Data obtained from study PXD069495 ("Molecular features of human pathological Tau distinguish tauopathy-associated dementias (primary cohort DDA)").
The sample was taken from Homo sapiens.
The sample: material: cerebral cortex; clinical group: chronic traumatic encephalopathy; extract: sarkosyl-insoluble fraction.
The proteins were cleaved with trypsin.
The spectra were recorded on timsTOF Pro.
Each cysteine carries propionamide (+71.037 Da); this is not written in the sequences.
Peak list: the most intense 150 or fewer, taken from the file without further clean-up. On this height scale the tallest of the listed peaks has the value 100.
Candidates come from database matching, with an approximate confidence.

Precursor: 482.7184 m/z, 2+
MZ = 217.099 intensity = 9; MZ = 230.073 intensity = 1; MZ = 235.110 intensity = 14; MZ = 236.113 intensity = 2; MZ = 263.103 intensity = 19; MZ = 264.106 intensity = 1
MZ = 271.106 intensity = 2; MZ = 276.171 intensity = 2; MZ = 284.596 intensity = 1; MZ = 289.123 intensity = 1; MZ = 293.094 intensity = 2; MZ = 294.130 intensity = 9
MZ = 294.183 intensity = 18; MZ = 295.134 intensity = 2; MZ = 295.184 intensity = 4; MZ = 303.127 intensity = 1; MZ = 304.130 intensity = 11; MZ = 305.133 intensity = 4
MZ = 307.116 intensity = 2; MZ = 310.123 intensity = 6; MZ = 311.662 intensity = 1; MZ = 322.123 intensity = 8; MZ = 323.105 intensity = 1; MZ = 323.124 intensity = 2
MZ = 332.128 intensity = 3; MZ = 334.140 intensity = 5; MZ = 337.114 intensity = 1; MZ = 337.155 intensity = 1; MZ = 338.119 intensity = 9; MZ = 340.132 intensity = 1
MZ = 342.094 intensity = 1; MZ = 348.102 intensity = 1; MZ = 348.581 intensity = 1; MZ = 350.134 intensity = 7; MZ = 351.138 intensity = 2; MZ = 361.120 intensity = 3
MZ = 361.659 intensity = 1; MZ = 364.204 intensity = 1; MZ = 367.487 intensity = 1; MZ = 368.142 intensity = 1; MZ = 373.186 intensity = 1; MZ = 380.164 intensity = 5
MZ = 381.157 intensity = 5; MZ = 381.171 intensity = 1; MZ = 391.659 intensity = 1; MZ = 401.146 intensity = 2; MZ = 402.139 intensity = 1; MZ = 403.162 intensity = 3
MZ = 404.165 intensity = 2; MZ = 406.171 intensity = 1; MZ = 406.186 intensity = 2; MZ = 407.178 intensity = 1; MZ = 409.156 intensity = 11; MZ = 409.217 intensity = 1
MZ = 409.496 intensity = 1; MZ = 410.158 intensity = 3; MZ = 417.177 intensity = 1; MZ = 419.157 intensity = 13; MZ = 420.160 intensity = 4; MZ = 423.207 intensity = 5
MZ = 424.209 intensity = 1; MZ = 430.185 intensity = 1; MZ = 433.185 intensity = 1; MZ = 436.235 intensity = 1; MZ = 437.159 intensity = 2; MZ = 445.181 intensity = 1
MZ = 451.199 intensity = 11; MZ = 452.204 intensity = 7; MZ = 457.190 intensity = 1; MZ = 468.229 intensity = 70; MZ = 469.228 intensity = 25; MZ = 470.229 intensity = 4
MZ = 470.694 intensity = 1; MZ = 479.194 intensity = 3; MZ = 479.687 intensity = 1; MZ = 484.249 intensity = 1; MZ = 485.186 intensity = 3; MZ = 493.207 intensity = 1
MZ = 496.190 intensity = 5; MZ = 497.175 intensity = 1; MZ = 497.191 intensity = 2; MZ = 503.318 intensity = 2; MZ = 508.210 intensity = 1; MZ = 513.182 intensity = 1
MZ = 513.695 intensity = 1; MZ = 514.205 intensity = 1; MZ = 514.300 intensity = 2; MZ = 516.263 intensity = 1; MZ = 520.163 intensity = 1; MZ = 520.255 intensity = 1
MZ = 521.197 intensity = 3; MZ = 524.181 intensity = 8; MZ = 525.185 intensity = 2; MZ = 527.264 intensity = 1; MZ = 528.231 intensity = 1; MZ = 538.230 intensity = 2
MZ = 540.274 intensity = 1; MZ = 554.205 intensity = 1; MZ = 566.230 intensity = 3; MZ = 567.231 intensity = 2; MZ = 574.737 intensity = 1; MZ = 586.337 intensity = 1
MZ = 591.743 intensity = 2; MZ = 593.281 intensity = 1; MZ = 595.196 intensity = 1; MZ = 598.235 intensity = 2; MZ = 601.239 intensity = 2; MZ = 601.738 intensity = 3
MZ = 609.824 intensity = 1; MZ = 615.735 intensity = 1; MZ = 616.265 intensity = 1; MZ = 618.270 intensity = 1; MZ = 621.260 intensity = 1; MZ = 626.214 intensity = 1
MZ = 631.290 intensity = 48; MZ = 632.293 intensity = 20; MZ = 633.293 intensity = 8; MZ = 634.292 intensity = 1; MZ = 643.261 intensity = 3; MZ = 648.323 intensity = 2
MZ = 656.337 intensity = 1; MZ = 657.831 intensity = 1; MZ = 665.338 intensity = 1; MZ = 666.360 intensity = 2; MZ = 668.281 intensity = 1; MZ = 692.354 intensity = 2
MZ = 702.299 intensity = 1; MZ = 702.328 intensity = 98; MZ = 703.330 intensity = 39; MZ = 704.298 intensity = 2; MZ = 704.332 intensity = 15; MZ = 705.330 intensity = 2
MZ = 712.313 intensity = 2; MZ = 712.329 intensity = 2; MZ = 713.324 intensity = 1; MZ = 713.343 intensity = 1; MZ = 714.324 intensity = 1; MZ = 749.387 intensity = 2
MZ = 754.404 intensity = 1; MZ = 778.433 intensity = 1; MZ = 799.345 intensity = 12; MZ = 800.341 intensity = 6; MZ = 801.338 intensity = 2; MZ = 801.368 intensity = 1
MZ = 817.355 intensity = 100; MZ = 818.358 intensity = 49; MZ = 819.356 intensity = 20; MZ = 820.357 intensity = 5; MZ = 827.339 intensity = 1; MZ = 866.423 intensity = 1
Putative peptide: FDAYCFK
Match confidence: 98%
Other possibilities: -
Modifications: only the fixed ones; Calculated mass: 963.4160 Da; Precursor error: +6.4 ppm; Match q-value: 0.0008; Organism: Homo sapiens
Ions assigned: 294.183 (y2), 468.229 (y3), 631.290 (y4), 702.328 (y5), 817.355 (y6), 263.103 (b2), 334.140 (b3), 276.171 (y2-H2O), 451.199 (y3-NH3), 799.345 (y6-H2O), 479.194 (b4-H2O), 235.110 (a2), 310.123 (internal-YC-CO), 322.123 (internal-CF), 338.119 (internal-YC), 350.134 (internal-DAY), 409.156 (internal-AYC), 485.186 (internal-YCF), 524.181 (internal-DAYC), 236.113 (a2 isotope), 264.106 (b2 isotope), 295.184 (y2 isotope), 323.124 (internal-CF isotope), 351.138 (internal-DAY isotope), 410.158 (internal-AYC isotope), 452.204 (y3-NH3 isotope), 469.228 (y3 isotope), 470.229 (y3 2nd isotope), 525.185 (internal-DAYC isotope), 632.293 (y4 isotope), 633.293 (y4 2nd isotope), 634.292 (y4 3rd isotope), 703.330 (y5 isotope), 704.332 (y5 2nd isotope), 705.330 (y5 3rd isotope), 800.341 (y6-H2O isotope), 801.338 (y6-H2O 2nd isotope), 818.358 (y6 isotope), 819.356 (y6 2nd isotope), 820.357 (y6 3rd isotope)